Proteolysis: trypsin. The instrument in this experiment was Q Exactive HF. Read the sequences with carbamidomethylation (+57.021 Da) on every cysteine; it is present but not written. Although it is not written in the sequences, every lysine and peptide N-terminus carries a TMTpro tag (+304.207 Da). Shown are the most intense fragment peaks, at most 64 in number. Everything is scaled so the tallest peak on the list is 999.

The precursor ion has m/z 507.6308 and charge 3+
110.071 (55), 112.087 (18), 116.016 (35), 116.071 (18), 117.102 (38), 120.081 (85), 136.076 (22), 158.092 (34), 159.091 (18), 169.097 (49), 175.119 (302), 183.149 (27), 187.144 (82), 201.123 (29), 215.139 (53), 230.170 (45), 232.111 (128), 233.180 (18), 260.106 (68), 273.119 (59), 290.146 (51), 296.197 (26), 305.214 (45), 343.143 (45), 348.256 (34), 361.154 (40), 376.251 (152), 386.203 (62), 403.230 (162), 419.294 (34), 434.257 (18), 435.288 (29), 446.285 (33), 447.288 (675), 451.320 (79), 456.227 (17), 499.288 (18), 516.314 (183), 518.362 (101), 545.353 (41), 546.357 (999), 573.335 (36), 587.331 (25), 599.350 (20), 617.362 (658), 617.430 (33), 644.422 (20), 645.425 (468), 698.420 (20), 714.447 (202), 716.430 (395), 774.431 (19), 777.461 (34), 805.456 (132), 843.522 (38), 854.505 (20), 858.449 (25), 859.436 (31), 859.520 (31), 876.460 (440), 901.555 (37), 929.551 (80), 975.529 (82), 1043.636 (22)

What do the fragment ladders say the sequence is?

The precursor ion (m/z 507.6308, charge 3+) has a neutral mass of 1519.871 Da.

For the y series, read from the C-terminus and start from water plus a proton (19.018):
y1 175.119: +156.101 = R
y2 290.146: +115.027 = D
y3 403.230: +113.084 = L/I
y4 516.314: +113.084 = L/I
y5 617.362: +101.048 = T
y6 716.430: +99.068 = V
y7 876.460: +160.030 = C(+57.02)
y8 975.529: +99.069 = V
Last y ion to whole peptide (MH+): 545.35 = perhaps L/I + Q, after taking off the terminal +304.21 (order unknown)

b ions, from the N-terminus, starting at a proton (1.007):
b1 376.251: +375.244 = A with the terminal +304.21
b2 447.288: +71.037 = A
b3 546.357: +99.069 = V
b4 645.425: +99.068 = V
b5 805.456: +160.031 = C(+57.02)

The peptide comes out as AAVVCVTLLDR, calculated mass 1519.872 Da. These steps cannot tell L from I.

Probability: 0.99
Marked peaks: 112.087: immonium R-NH3, 158.092: y1-NH3, 175.119: y1, 187.144: internal TL-CO, 201.123: internal VT, 215.139: internal TL, 232.111: internal VC-CO, 260.106: internal VC, 273.119: y2-NH3, 290.146: y2, 305.214: whole tag, 343.143: internal CVT-H2O, 348.256: a1, 361.154: internal CVT, 376.251: b1, 386.203: y3-NH3, 403.230: y3, 419.294: a2, 447.288: b2, 499.288: y4-NH3, 516.314: y4, 518.362: a3, 546.357: b3, 599.350: y5-H2O, 617.362: y5, 617.430: a4, 645.425: b4, 698.420: y6-H2O, 716.430: y6, 777.461: a5, 805.456: b5, 858.449: y7-H2O, 859.436: y7-NH3, 876.460: y7, 975.529: y8